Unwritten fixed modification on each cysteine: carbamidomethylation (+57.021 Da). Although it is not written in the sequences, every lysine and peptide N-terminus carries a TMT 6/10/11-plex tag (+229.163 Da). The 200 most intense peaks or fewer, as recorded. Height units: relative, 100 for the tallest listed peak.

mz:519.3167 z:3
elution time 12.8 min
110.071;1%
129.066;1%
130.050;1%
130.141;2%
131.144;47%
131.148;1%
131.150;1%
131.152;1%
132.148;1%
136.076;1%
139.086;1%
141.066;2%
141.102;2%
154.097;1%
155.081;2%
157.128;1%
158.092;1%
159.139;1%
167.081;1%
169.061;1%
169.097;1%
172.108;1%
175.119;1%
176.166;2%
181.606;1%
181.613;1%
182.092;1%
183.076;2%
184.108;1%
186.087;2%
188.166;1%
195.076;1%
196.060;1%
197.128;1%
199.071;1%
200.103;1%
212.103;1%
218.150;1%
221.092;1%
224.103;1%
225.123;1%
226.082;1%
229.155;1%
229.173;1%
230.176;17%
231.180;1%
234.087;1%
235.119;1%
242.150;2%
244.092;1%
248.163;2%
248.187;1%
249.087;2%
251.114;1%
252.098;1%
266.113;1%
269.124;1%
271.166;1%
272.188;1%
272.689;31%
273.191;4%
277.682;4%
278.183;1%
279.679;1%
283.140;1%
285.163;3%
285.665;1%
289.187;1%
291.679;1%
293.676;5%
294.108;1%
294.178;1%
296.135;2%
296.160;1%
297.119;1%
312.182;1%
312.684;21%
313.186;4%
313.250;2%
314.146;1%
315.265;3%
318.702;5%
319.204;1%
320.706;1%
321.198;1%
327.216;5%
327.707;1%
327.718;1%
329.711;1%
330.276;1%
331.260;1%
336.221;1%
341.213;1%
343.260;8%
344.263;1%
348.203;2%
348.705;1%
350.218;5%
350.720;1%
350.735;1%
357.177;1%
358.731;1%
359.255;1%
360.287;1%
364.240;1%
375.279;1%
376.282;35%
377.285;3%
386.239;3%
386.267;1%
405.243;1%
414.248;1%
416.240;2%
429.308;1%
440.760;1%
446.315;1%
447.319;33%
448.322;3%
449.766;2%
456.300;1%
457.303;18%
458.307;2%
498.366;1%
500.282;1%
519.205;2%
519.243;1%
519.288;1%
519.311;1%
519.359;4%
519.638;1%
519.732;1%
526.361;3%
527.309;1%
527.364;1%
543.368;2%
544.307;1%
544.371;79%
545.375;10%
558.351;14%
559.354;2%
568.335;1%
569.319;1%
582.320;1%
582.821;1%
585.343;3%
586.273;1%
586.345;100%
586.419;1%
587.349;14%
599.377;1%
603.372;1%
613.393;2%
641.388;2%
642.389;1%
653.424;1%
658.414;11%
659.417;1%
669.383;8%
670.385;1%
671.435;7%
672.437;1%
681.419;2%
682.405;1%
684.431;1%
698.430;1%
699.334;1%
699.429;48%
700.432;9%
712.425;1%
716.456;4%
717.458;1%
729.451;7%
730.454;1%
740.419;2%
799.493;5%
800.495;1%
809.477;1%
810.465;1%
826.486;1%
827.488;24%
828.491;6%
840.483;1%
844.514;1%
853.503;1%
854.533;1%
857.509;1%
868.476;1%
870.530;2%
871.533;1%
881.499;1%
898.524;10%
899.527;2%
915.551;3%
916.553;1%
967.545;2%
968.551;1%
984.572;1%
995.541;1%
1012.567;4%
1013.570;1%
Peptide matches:
#1 INELQANPAK, confident, 99%
Modified residues: only the fixed ones; Elemental formula: C63[13C]8H120N16[15N]2O20; Precursor mass error: +9.5 ppm; Explained intensity: 75%; Bond coverage: 9 of 9; Protein match: Transketolase 2 (tktB, P33570); Residues: 344-353; Species: Escherichia coli
Ions assigned: 130.141 [tag reporter] | 131.144 [tag reporter] | 131.148 [tag reporter] | 131.150 [tag reporter] | 141.102 [int. PA-CO] | 158.092 [int. AN-CO] | 169.097 [int. PA] | 186.087 [int. AN] | 272.689 [y3++] | 273.191 [y3++ isotope] | 315.265 [a1] | 321.198 [y4-NH3++] | 329.711 [y4++] | 343.260 [b1] | 344.263 [b1 isotope] | 359.255 [y1-NH3] | 376.282 [y1] | 377.285 [y1 isotope] | 429.308 [a2] | 447.319 [y2] | 448.322 [y2 isotope] | 457.303 [b2] | 458.307 [b2 isotope] | 526.361 [y3-H2O] | 527.364 [y3-H2O isotope] | 544.371 [y3] | 545.375 [y3 isotope] | 558.351 [a3] | 559.354 [a3 isotope] | 568.335 [b3-H2O] | 569.319 [b3-NH3] | 586.345 [b3] | 587.349 [b3 isotope] | 641.388 [y4-NH3] | 642.389 [y4-NH3 isotope] | 658.414 [y4] | 659.417 [y4 isotope] | 671.435 [a4] | 672.437 [a4 isotope] | 681.419 [b4-H2O] | 682.405 [b4-NH3] | 699.429 [b4] | 700.432 [b4 isotope] | 712.425 [y5-NH3] | 729.451 [y5] | 730.454 [y5 isotope] | 799.493 [a5] | 800.495 [a5 isotope] | 809.477 [b5-H2O] | 810.465 [b5-NH3] | 827.488 [b5] | 828.491 [b5 isotope] | 840.483 [y6-NH3] | 857.509 [y6] | 870.530 [a6] | 871.533 [a6 isotope] | 881.499 [b6-NH3] | 898.524 [b6] | 899.527 [b6 isotope] | 984.572 [a7] | 995.541 [b7-NH3] | 1012.567 [b7] | 1013.570 [b7 isotope]

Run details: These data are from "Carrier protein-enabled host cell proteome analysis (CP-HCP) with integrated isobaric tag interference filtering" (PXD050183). The material is from Escherichia coli. Sample conditions: strain: DH5-alpha; material: cell lysate digest; medium: LB broth. Proteins were digested with trypsin. MS/MS on Orbitrap Fusion, fragmentation by HCD.